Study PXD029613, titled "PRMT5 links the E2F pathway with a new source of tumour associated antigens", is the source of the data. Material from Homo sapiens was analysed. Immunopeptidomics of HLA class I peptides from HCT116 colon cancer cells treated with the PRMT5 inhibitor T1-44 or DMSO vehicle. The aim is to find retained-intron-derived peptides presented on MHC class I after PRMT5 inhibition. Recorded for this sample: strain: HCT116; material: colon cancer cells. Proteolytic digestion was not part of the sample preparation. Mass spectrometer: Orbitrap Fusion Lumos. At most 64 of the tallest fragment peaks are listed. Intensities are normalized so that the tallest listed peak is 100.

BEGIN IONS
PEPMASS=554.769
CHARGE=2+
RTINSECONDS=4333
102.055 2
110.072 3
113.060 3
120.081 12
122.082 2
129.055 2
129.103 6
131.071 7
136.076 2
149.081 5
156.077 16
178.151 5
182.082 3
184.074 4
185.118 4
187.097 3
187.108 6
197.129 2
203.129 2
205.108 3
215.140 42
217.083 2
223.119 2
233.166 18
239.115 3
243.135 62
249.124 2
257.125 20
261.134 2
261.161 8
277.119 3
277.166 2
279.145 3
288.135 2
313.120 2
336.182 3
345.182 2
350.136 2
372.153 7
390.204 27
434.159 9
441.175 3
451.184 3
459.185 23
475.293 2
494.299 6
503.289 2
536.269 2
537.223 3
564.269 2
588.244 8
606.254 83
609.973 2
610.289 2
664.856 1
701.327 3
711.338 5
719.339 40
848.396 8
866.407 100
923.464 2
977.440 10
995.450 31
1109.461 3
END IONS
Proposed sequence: IEFIFSDTH, secure, 99%
Theoretical neutral mass: 1107.5237 Da
Share of listed intensity explained: 83%
Protein: Protein mono-ADP-ribosyltransferase PARP4 (PARP4, Q9UKK3)
Residues whose order the peaks leave open: none
Labelled peaks: 866.407 [y7] | 606.254 [y5] | 243.135 [b2] | 215.140 [a2] | 719.339 [y6] | 995.450 [y8] | 390.204 [b3] | 459.185 [y4] | 257.125 [y2] | 233.166 [int(FI-CO)] | 156.077 [y1] | 120.081 [immonium F] | 977.440 [y8-H2O] | 848.396 [y7-H2O] | 261.161 [int(FI)] | 588.244 [y5-H2O] | 372.153 [y3] | 441.175 [y4-H2O] | 277.119 [int(EF)] | 451.184 [int(FSDT)] | 239.115 [y2-H2O] | 110.072 [immonium H] | 701.327 [y6-H2O] | 503.289 [b4] | 249.124 [int(EF-CO)] | 475.293 [a4] | 350.136 [int(FSD)] | 102.055 [immonium E] | 217.083 [int(DT)]